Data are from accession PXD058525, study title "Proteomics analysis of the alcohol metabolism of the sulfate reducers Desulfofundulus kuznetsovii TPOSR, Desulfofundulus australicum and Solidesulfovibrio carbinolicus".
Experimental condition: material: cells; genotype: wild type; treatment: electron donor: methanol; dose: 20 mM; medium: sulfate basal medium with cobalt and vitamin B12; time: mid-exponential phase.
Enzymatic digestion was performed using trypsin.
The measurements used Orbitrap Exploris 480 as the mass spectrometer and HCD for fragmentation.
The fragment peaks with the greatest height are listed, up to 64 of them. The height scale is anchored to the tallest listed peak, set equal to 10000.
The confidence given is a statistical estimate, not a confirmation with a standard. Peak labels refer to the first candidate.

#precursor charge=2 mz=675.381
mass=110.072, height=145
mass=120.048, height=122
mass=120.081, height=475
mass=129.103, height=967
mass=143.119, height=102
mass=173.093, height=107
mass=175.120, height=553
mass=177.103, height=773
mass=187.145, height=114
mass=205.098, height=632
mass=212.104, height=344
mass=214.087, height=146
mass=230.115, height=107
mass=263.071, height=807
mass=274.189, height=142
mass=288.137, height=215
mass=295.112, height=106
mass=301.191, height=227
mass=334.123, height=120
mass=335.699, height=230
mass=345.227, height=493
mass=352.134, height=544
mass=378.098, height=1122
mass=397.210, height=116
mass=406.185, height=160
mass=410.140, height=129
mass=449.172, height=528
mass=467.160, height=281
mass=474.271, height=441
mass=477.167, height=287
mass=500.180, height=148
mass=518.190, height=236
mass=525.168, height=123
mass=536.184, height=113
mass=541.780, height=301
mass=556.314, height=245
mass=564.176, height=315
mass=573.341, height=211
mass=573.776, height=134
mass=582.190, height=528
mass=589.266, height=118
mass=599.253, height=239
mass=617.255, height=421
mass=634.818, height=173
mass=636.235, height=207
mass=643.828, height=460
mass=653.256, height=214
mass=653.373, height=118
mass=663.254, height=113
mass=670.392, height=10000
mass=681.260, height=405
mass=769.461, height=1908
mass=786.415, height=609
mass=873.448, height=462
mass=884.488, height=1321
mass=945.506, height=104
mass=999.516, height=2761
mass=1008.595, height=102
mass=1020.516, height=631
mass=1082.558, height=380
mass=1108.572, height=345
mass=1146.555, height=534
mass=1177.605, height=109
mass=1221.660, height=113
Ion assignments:
mz,ion
556.314,y(6)
945.506,y(9)
1108.572,y(10)
1221.660,y(11)
129.103,y(1)-H2O
120.081,immonium F
Candidate peptides:
1) KIYELFPSGPAK [0.90]
Modifications: none | Elemental formula: C65H100N14O17 | Monoisotopic mass: 1348.7391 Da | Explained intensity: 6% | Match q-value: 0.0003 | Measured neutral mass: 1348.747 Da
Looks chimeric with: GFM(+15.99)DDVPVEAVR, 2+, precursor 675.82. Ions: y(1) 175.120, b(2) 205.098, y(2) 274.189, y(3) 345.227, b(3) 352.134, b(4) 467.160, y(4) 474.271, b(5) 582.190, y(6) 670.392, b(6) 681.260, y(7) 769.461, y(8) 884.488, y(9) 999.516